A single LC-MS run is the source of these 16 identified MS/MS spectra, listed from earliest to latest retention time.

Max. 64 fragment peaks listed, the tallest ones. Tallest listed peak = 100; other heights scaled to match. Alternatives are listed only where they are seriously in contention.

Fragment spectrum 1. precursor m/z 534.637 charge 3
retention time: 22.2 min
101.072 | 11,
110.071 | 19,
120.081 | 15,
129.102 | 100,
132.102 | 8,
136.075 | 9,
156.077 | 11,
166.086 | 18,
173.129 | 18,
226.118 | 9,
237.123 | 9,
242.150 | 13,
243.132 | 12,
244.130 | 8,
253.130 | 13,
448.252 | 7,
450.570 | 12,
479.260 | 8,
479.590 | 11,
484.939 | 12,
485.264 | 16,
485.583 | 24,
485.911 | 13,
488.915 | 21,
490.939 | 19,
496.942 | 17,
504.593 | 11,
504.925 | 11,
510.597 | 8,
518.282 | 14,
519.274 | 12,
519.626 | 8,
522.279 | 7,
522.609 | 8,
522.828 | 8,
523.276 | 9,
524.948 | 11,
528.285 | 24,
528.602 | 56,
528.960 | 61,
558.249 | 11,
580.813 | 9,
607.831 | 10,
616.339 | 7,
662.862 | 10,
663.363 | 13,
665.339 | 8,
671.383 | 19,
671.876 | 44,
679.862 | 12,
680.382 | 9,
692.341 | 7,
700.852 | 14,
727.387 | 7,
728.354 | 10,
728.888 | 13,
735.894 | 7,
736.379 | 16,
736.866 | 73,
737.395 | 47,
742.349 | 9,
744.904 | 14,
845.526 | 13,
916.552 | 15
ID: KDQADKASTRLKQL (99%)
Modifications: none; Monoisotopic mass: 1600.8897 Da
Ion assignments:
101.07: Q immonium
132.10: y1
226.12: b2-H2O
242.15: y2-H2O
243.13: y2-NH3
244.13: b2
522.83: y9++
528.96: precursor-NH3+++
558.25: b5
607.83: b11++
662.86: b12-H2O++
663.36: b12-NH3++
671.38: y12-NH3++
671.88: b12++
727.39: b13-NH3++
728.89: y13-NH3++
735.89: b13++
737.40: y13++
845.53: y7
916.55: y8

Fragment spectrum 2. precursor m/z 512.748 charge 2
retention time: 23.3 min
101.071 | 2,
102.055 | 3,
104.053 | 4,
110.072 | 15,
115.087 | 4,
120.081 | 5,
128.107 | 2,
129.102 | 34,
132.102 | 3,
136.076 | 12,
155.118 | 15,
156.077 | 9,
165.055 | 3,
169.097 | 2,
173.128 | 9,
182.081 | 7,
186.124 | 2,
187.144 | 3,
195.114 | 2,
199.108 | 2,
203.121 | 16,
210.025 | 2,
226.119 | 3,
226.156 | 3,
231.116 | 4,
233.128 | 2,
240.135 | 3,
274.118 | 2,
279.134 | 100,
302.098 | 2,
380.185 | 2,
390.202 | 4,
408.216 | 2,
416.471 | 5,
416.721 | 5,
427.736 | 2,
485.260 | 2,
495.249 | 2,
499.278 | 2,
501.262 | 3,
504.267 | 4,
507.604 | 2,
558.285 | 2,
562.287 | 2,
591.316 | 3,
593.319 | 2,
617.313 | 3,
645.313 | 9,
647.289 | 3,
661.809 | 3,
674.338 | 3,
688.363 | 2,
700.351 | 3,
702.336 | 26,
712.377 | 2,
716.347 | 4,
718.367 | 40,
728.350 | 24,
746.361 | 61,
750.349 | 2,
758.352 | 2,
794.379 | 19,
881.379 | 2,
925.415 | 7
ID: VMNRGSTPY (99%)
Modifications: none; Monoisotopic mass: 1023.4808 Da
Ion assignments:
104.05: M immonium
136.08: Y immonium
182.08: y1
199.11: internal TP
203.12: a2
231.12: b2
279.13: y2
380.19: y3
501.26: b4
558.29: b5
645.31: b6
718.37: a7
728.35: b7-H2O
746.36: b7
794.38: y7
925.42: y8

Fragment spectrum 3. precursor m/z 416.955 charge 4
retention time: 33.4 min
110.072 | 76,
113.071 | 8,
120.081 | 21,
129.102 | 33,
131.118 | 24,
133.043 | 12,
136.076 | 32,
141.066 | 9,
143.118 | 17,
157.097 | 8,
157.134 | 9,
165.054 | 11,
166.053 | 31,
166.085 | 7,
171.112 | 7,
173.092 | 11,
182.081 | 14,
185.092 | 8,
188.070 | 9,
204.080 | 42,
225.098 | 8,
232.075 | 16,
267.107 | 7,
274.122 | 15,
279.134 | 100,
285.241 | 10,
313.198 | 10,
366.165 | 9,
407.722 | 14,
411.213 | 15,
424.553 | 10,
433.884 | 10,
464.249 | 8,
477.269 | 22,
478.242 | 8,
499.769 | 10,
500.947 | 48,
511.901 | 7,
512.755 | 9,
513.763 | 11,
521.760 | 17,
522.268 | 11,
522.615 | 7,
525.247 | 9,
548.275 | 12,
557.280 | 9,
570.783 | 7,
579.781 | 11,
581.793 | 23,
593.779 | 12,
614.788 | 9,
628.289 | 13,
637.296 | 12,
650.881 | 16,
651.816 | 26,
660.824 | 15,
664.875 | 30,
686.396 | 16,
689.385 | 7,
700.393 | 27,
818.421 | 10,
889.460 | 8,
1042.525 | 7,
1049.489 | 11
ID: LC(cam)APNRHLAEHSPY (90%)
Modifications: carbamidomethylation on C2; Monoisotopic mass: 1663.7889 Da
Ion assignments:
110.07: H immonium
133.04: C(cam) immonium
136.08: Y immonium
182.08: y1
274.12: b2
279.13: y2
366.17: y3
433.88: b11+++
581.79: b10++
651.82: y11-H2O++
660.82: y11++
689.39: internal PNRHLA

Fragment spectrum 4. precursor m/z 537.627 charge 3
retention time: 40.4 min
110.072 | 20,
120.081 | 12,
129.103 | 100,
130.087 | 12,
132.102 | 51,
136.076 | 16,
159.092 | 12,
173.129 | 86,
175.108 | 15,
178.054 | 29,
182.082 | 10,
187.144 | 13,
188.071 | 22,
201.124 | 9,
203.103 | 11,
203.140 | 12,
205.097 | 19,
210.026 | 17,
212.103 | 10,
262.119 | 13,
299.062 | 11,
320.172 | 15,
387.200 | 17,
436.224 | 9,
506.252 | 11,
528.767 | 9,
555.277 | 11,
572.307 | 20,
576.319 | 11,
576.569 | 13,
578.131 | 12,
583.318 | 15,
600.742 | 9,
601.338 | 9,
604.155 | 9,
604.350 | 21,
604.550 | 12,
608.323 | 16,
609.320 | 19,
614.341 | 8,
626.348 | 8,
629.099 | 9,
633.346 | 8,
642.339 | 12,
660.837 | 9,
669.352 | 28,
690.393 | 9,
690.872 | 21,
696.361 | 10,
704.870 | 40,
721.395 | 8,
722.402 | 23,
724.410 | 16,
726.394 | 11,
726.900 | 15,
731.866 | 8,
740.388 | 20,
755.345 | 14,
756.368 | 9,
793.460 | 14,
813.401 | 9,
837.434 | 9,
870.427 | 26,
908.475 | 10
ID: KTDNLPNQARAQAAL (90%)
Modifications: none; Monoisotopic mass: 1609.8536 Da
Ion assignments:
132.10: y1
203.14: y2
555.28: b5-NH3
572.31: b5
660.84: b12-NH3++
669.35: b6
696.36: b13-NH3++
704.87: b13++
740.39: b14++

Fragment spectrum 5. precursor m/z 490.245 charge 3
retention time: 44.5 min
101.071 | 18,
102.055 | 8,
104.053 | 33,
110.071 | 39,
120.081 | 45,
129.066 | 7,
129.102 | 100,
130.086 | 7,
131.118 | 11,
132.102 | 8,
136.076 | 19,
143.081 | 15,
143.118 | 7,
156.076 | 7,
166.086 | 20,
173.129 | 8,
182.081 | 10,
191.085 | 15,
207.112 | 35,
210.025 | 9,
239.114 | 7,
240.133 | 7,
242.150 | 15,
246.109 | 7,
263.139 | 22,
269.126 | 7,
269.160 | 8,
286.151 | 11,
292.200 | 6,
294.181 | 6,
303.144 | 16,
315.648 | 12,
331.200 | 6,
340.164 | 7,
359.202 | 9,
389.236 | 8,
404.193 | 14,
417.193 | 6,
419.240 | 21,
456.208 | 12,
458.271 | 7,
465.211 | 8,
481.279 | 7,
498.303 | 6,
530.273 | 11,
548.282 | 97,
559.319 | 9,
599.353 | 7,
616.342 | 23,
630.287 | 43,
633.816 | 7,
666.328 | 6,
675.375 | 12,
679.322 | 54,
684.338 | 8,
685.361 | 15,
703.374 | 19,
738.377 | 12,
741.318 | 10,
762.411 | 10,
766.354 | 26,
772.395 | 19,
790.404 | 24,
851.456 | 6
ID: TTRVTGSSMERPF (99%)
Modifications: none; Monoisotopic mass: 1467.7140 Da
Ion assignments:
102.06: E immonium
104.05: M immonium
120.08: F immonium
166.09: y1
246.11: internal TGS
263.14: y2
286.15: internal ER
340.16: y5++
359.20: b3
417.19: internal MER
419.24: y3
458.27: b4
530.27: y4-H2O
548.28: y4
559.32: b5
616.34: b6
633.82: y11++
675.38: a7
679.32: y5
684.34: y12++
685.36: b7-H2O
703.37: b7
762.41: a8
766.35: y6
772.40: b8-H2O
790.40: b8

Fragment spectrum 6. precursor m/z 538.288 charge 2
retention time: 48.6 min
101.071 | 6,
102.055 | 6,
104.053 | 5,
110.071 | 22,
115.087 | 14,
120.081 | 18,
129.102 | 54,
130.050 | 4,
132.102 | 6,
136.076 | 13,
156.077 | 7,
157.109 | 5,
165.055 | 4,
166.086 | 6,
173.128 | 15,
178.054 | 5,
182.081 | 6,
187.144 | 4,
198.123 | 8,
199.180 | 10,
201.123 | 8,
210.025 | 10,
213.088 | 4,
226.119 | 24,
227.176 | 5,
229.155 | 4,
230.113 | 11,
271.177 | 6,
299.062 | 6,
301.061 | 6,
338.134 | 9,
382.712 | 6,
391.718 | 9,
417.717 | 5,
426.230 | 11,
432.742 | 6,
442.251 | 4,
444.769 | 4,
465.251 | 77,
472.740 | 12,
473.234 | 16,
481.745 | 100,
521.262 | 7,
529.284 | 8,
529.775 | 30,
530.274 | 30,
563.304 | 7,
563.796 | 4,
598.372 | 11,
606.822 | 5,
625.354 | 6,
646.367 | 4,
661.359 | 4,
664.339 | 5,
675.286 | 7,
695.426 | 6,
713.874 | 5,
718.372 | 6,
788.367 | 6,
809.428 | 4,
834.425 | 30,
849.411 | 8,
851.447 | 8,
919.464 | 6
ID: RSGEGMGIRL (90%)
Modifications: none; Monoisotopic mass: 1074.5604 Da
Ion assignments:
102.06: E immonium
104.05: M immonium
132.10: y1
271.18: y2-NH3
472.74: b9++
529.28: precursor-H2O++
529.78: precursor-NH3++
530.27: precursor-NH3++ 13C
646.37: y6
675.29: b7
788.37: b8
919.46: y9

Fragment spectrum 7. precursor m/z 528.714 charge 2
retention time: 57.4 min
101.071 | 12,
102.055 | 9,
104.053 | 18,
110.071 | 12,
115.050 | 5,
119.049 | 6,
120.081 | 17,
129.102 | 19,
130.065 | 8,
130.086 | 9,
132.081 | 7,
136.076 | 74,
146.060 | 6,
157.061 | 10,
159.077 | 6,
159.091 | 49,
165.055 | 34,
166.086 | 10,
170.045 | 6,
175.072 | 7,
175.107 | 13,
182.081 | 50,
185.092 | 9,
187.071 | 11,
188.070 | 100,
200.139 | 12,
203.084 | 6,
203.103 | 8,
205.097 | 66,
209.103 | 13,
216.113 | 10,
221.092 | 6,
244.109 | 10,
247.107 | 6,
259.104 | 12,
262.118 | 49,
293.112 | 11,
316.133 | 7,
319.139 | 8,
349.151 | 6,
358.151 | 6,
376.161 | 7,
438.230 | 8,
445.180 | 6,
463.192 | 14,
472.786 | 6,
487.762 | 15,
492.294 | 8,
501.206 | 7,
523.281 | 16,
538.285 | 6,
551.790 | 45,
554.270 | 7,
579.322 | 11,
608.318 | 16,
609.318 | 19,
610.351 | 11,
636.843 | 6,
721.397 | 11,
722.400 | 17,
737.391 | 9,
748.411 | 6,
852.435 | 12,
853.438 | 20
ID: YGQGGMSGGGW (99%)
Modifications: none; Monoisotopic mass: 1055.4131 Da
Ion assignments:
101.07: Q immonium
104.05: M immonium
136.08: Y immonium
159.09: W immonium
203.08: b2-H2O
205.10: y1
221.09: b2
244.11: y2-H2O
259.10: internal SGGG
262.12: y2
319.14: y3
349.15: b3
358.15: y4-H2O
376.16: y4
445.18: b5-H2O
463.19: b5

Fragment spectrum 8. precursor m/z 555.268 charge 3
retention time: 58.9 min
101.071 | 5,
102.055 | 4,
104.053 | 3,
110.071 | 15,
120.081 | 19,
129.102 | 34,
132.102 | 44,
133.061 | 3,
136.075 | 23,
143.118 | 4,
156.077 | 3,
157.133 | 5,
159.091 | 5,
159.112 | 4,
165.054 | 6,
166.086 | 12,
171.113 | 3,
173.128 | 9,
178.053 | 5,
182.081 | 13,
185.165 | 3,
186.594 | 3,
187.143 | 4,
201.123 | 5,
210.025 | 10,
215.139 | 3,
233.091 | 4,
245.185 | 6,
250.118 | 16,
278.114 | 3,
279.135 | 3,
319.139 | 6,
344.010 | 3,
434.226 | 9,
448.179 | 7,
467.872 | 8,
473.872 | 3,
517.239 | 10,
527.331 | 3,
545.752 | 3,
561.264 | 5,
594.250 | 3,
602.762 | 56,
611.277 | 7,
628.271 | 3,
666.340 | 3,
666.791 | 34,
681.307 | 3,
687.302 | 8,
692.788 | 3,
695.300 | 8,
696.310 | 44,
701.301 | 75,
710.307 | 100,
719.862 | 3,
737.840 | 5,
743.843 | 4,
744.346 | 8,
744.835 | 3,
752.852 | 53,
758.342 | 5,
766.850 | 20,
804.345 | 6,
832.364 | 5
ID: RC(cam)MLQDREDQSIL (99%)
Modifications: carbamidomethylation on C2; Monoisotopic mass: 1662.7818 Da
Ion assignments:
101.07: Q immonium
102.06: E immonium
104.05: M immonium
132.10: y1
173.13: internal SI-CO
201.12: internal SI
245.19: y2
448.18: b3
561.26: b4
594.25: b9-NH3++
602.76: b9++
666.79: b10++
701.30: b11-H2O++
710.31: b11++
758.34: b12-NH3++
766.85: b12++
804.35: b6

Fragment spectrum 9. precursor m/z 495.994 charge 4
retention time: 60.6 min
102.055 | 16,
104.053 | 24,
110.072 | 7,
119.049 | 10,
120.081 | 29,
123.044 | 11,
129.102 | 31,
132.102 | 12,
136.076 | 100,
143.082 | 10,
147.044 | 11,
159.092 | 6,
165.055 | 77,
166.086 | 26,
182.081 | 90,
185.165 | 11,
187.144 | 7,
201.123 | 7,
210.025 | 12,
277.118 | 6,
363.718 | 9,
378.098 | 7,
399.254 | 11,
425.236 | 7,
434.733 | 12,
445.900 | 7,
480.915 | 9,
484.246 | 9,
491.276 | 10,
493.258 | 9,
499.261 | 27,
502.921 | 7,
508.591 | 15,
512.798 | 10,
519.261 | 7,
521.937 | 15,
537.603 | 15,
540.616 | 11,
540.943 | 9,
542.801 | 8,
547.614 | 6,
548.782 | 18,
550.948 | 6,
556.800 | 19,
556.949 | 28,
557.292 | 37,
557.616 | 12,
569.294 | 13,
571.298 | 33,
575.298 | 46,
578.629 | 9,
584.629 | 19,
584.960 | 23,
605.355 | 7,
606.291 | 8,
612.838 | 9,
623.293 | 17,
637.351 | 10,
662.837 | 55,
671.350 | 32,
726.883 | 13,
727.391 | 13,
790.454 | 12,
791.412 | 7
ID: LDERTPRLMPDKESMY (99%)
Modifications: none; Monoisotopic mass: 1979.9445 Da
Ion assignments:
102.06: E immonium
104.05: M immonium
136.08: Y immonium
182.08: y1
201.12: a2
434.73: b7++
491.28: b8++
556.80: b9++
556.95: b14+++
623.29: y15+++
662.84: b11++
726.88: b12++
727.39: b12++ 13C
791.41: b13++

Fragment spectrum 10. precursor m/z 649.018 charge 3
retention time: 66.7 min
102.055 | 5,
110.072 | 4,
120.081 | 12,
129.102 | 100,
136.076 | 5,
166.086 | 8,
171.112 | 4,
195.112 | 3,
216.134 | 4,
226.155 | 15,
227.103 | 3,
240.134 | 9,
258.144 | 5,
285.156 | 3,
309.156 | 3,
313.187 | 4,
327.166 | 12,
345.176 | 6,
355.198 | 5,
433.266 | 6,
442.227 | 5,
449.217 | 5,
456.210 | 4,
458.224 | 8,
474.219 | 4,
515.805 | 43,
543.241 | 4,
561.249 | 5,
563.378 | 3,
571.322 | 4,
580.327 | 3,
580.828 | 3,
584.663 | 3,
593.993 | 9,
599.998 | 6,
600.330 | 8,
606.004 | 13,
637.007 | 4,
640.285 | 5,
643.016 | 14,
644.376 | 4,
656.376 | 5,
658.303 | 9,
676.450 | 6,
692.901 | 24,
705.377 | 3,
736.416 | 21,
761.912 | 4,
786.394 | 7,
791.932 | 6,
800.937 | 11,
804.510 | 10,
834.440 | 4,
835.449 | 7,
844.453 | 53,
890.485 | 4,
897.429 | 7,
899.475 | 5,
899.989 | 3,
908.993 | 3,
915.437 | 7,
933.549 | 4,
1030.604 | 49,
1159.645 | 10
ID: (ac)-SKSESPKEPEQLRKLF (99%)
Modifications: acetylation on the N-terminus; Monoisotopic mass: 1944.0316 Da
Ion assignments:
102.06: a1
120.08: F immonium
166.09: y1
216.13: internal KS
226.16: internal PK
227.10: internal EP
240.13: b2-H2O
258.14: b2
313.19: internal SPK
327.17: b3-H2O
345.18: b3
355.20: internal PKE
442.23: internal ESPK
449.22: b8-H2O++
456.21: b4-H2O
458.22: b8++
474.22: b4
515.81: y8++
543.24: b5-H2O
561.25: b5
571.32: y9-H2O++
580.33: y9++
580.83: y9++ 13C
606.00: y15+++
643.02: precursor-H2O+++
644.38: y10++
658.30: b6
676.45: y5
692.90: y11++
736.42: y12++
786.39: b7
791.93: y13-H2O++
800.94: y13++
804.51: y6
835.45: y14-H2O++
844.45: y14++
890.49: b15++
897.43: b8-H2O
899.99: y15-NH3++
915.44: b8
933.55: y7
1030.60: y8
1159.65: y9

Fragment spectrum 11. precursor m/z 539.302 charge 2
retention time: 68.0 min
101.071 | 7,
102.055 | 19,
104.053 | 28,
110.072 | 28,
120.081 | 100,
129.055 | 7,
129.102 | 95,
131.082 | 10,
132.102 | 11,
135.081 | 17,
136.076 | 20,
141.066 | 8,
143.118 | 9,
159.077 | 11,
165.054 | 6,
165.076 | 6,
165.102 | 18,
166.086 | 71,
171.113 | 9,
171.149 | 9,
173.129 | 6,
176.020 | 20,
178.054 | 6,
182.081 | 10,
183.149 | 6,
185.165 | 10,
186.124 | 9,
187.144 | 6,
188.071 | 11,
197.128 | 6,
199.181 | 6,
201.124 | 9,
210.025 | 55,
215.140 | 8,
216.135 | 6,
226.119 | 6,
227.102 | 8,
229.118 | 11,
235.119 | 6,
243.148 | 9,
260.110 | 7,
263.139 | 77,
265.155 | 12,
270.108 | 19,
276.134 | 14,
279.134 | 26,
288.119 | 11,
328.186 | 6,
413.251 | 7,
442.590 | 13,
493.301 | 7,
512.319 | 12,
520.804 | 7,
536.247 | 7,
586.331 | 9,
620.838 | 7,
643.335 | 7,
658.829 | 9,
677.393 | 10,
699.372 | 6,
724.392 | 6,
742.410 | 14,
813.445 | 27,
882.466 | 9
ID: ASEINKVAVF (99%)
Modifications: none; Monoisotopic mass: 1076.5866 Da
Ion assignments:
102.06: E immonium
120.08: F immonium
131.08: a2
141.07: b2-H2O
159.08: b2
166.09: y1
265.16: y2
270.11: b3-H2O
288.12: b3
413.25: internal NKVA
643.34: b6
677.39: y6
742.41: b7
813.45: b8

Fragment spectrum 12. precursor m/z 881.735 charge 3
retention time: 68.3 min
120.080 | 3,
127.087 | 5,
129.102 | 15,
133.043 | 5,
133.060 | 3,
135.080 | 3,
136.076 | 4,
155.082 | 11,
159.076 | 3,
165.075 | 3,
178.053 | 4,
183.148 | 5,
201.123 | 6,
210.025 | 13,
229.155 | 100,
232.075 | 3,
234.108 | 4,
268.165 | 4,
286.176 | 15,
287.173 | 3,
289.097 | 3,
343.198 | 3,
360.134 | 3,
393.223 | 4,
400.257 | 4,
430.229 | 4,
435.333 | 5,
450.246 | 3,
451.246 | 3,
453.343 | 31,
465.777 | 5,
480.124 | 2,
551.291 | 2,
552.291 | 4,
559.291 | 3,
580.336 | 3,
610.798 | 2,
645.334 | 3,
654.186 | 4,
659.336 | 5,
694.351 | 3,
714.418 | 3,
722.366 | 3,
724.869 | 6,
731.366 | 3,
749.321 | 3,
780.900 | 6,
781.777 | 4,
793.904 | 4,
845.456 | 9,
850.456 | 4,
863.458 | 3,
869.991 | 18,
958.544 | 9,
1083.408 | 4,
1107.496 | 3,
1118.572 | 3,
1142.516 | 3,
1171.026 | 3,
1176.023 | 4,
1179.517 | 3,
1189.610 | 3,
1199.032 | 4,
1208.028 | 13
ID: GTKIKDAMIC(cam)AGASGVSSC(cam)M(ox)GDSGGPL (99%)
Modifications: carbamidomethylation on C10, carbamidomethylation on C19 and oxidation on M20; Monoisotopic mass: 2642.1808 Da
Ion assignments:
127.09: internal GP-CO
133.04: C(cam) immonium
155.08: internal GP
159.08: b2
229.16: y2
232.08: internal C(cam)A
268.17: y3-H2O
286.18: y3
287.17: b3
289.10: internal C(cam)AG
343.20: y4
360.13: internal C(cam)AGA
400.26: b4
430.23: y5
480.12: internal C(cam)M(ox)GD
659.34: b13++
694.35: b14-NH3++
714.42: b7
722.37: b15-H2O++
731.37: b15++
749.32: y8
780.90: b16++
845.46: b8
958.54: b9
1083.41: y11
1107.50: b22++
1118.57: b10
1179.52: b24++
1189.61: b11
1199.03: b25-H2O++
1208.03: b25++

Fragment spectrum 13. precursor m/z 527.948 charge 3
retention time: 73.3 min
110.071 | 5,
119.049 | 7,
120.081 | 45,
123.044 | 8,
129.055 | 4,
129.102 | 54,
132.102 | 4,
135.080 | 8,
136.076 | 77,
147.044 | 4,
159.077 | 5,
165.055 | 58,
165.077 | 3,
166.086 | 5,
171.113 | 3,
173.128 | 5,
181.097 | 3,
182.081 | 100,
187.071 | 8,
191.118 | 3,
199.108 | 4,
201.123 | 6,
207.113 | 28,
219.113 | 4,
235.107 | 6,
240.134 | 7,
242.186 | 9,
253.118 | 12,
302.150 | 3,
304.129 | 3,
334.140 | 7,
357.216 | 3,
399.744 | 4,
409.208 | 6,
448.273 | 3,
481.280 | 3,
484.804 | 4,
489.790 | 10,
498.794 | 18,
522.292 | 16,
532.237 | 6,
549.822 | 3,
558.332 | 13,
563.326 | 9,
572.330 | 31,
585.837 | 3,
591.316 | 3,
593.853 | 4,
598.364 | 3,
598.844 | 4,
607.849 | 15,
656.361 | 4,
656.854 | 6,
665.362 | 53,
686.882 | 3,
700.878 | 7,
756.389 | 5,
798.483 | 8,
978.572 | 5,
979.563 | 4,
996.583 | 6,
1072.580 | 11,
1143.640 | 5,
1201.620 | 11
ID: KEAIRISPTFADAY (99%)
Modifications: none; Monoisotopic mass: 1580.8199 Da
Ion assignments:
120.08: F immonium
136.08: Y immonium
159.08: internal AD-CO
171.11: internal PT-CO
173.13: internal IS-CO
181.10: internal PT-H2O
182.08: y1
187.07: internal AD
191.12: internal FA-CO
199.11: internal PT
201.12: internal IS
219.11: internal FA
235.11: y2-H2O
240.13: b2-H2O
253.12: y2
334.14: internal FAD
399.74: b7++
448.27: b8++
489.79: b9-H2O++
498.79: b9++
532.24: internal PTFAD
563.33: b10-H2O++
572.33: b10++
598.36: b5
598.84: b11-H2O++
607.85: b11++
656.36: b12-H2O++
656.85: b12-NH3++
665.36: b12++
700.88: b13++
798.48: b7
978.57: b9-H2O
979.56: b9-NH3
996.58: b9

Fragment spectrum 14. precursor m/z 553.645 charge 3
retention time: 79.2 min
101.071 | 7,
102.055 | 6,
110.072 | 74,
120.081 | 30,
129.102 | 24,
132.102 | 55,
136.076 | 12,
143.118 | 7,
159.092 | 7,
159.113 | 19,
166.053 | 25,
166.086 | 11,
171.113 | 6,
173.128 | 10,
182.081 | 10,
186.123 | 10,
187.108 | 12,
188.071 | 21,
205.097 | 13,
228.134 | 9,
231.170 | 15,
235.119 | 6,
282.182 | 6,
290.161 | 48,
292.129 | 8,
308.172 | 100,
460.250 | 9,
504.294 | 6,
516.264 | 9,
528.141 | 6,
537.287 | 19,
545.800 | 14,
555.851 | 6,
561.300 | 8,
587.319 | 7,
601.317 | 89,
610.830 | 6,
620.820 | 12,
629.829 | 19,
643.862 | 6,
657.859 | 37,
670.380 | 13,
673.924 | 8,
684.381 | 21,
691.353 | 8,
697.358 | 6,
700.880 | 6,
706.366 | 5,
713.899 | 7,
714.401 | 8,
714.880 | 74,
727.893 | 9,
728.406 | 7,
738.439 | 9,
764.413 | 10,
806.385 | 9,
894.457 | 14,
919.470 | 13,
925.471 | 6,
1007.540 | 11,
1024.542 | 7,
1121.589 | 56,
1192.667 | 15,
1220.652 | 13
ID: GIHPVAGRMPGQLNVL (99%)
Modifications: none; Monoisotopic mass: 1657.9086 Da
Ion assignments:
101.07: Q immonium
110.07: H immonium
132.10: y1
143.12: a2
171.11: b2
228.13: internal LN
231.17: y2
235.12: internal HP
290.16: b3-H2O
308.17: b3
460.25: b9++
504.29: b5
537.29: b11++
601.32: b12++
657.86: b13++
706.37: b14-NH3++
714.88: b14++
764.41: b15++

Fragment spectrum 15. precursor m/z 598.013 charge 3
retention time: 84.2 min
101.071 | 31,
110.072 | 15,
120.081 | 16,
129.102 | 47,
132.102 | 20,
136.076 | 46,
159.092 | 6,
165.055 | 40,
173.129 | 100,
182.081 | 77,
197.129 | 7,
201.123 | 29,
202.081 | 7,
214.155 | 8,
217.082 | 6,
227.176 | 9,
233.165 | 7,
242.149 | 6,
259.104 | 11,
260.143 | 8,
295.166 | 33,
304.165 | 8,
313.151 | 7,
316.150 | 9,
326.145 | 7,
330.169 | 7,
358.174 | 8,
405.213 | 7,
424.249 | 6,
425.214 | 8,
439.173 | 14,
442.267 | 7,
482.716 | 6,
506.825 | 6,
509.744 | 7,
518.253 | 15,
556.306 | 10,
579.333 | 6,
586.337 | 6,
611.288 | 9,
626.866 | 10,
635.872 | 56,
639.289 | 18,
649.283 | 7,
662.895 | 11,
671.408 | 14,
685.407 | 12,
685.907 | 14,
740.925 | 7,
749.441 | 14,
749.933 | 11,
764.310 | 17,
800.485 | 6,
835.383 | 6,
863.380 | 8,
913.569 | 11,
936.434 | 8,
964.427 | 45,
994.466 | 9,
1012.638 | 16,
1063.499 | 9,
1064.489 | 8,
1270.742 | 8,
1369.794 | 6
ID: KIKITSELVSNGVQIY (90%)
Modifications: none; Monoisotopic mass: 1791.0142 Da
Ion assignments:
101.07: Q immonium
136.08: Y immonium
182.08: y1
259.10: internal SNG
295.17: y2
330.17: internal SEL
358.17: internal VSNG
405.21: y3-H2O
506.83: b9++
626.87: b12-H2O++
635.87: b12++
685.41: b13++
685.91: b13++ 13C
740.93: b14-NH3++
749.44: b14++
800.49: b7
913.57: b8
1012.64: b9
1270.74: b12
1369.79: b13

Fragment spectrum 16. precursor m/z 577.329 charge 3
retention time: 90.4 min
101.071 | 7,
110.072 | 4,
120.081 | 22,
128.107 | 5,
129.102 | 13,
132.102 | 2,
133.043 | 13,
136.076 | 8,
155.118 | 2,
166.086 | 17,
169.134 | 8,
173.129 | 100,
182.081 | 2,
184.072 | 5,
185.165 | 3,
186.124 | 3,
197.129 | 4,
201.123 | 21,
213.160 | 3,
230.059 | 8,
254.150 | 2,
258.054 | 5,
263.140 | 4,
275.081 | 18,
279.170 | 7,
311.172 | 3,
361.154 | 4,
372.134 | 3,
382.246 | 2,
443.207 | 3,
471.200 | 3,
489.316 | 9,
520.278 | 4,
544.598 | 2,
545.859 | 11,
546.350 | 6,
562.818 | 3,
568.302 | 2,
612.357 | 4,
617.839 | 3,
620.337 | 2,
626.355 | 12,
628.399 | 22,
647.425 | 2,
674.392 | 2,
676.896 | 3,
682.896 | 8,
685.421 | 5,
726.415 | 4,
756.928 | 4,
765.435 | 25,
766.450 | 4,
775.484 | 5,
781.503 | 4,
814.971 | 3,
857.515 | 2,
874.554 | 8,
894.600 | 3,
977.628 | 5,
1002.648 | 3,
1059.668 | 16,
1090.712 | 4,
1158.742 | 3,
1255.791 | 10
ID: TVC(cam)NPVGKVQRIVIF (99%)
Modifications: carbamidomethylation on C3; Monoisotopic mass: 1728.9709 Da
Ion assignments:
101.07: Q immonium
120.08: F immonium
133.04: C(cam) immonium
166.09: y1
169.13: internal PV-CO
173.13: a2
185.17: internal IV-CO
186.12: internal GK
197.13: internal PV
201.12: b2
213.16: internal IV
254.15: internal PVG
275.08: internal C(cam)N
279.17: y2
311.17: internal NPV
361.15: b3
372.13: internal C(cam)NP
382.25: internal PVGK
471.20: internal VC(cam)NP
620.34: b11++
628.40: y11++
647.43: y5
685.42: y12++
726.42: b13++
756.93: y13-NH3++
765.44: y13++
775.48: y6
814.97: y14++
874.55: y7
1002.65: y8
1059.67: y9
1158.74: y10
1255.79: y11

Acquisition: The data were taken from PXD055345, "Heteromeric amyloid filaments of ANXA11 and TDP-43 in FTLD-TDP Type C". The biological material was derived from Homo sapiens. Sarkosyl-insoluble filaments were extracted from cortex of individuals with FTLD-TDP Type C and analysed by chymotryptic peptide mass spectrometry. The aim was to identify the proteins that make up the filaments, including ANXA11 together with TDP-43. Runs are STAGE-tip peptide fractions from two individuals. Sarkosyl-insoluble filaments, HFIP disassembly, urea, reduction/alkylation, chymotrypsin digestion, STAGE-tip fractionation (5-60% MeCN), nanoLC C18, Q Exactive Plus, DDA top15. Experimental condition: material: prefrontal cortex, sarkosyl-insoluble filament extract; clinical group: FTLD-TDP type C; extract: sarkosyl-insoluble, chymotrypsin digest; fraction: 3. The proteins were cleaved with chymotrypsin. Mass spectrometer Q Exactive Plus, fragmentation HCD.